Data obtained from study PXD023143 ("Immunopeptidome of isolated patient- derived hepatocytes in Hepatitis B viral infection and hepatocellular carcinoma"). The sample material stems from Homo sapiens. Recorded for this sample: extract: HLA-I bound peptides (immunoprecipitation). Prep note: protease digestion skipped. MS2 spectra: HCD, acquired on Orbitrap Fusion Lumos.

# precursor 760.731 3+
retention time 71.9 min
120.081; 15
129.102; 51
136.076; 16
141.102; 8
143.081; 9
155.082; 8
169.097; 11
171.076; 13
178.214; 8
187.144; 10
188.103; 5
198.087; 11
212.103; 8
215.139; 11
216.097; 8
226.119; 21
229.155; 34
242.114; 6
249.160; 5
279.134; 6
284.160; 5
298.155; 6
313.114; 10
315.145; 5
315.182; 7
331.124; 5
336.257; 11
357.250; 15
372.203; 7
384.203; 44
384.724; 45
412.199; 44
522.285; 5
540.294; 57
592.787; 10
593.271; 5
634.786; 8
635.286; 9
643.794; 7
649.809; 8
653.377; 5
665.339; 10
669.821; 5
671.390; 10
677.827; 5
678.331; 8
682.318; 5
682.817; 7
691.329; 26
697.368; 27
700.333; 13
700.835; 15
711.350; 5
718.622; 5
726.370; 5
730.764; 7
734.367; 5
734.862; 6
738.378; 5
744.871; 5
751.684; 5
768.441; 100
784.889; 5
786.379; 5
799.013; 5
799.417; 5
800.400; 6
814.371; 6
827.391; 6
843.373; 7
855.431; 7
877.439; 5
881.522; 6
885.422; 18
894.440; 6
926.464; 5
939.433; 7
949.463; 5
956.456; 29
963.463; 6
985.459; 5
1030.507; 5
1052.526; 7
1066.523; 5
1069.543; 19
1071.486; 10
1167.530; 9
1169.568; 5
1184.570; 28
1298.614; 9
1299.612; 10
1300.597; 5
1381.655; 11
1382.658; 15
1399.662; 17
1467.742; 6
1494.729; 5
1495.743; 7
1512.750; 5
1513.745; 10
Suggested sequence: ITAQNHGYALDNTLPAGWKPL
Estimated probability: 99%
Modifications: none | Calculated mass: 2279.1699 Da | Backbone bonds with an ion: 12 of 20 | Residues the ladder does not order: I1-T2, A3-H6, G7-Y8, A16-W18, P20-L21
Marked peaks: imm Y 136.076, int. PA-CO 141.102, int. PA 169.097, a2 187.144, int. NT-CO 188.103, int. NT-H2O 198.087, b2 215.139, int. NT 216.097, int. PAG 226.119, y2 229.155, int. DNT-H2O 313.114, int. AGW 315.145, int. WK 315.182, int. DNT 331.124, y3 357.250, int. GWK 372.203, y7++ 384.724, int. PAGW 412.199, y10-NH3++ 540.294, b11++ 592.787, b12++ 649.809, b6 665.339, y6 671.390, b13-H2O++ 691.329, b13++ 700.333, b13++ 13C 700.835, y7 768.441, y15-H2O++ 799.417, y8 881.522, b8 885.422, b9-NH3 939.433, b9 956.456, b10-NH3 1052.526, b20-NH3++ 1066.523, b10 1069.543, b11 1184.570, b12 1298.614, b12 13C 1299.612, b13-H2O 1381.655, b13-H2O 13C 1382.658, b13 1399.662, b14-H2O 1494.729, b14-H2O 13C 1495.743, b14 1512.750